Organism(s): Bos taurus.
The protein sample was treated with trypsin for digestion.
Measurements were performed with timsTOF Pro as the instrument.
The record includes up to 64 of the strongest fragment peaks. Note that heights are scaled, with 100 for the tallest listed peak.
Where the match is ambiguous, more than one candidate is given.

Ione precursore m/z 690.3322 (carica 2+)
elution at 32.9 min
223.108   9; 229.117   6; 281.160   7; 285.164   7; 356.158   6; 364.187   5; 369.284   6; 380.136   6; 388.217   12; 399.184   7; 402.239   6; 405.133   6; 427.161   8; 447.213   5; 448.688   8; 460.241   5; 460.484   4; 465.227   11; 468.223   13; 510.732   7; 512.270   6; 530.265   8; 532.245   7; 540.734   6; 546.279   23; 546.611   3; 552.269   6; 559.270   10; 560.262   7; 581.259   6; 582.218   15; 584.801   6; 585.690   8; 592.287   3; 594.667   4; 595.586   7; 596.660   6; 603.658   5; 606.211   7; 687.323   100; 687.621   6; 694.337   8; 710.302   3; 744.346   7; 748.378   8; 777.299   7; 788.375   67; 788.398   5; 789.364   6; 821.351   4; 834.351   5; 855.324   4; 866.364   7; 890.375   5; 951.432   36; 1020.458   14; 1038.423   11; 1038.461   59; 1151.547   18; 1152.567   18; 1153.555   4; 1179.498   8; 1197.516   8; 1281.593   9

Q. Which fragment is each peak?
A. 687.323 [y7], 788.375 [y8], 1038.461 [y10], 951.432 [y9], 1151.547 [y11], 1020.458 [y10-H2O], 388.217 [y4], 465.227 [internal ISYT], 510.732 [y10-H2O++], 229.117 [b2], 592.287 [b5]

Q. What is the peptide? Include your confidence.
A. VEISYTPSDGSPK (confidence 99%)

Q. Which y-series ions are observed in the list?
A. y4, y7, y8, y9, y10 and y11.

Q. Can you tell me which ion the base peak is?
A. m/z 687.323 = y7; the last 7 residues (PSDGSPK), charge 1+.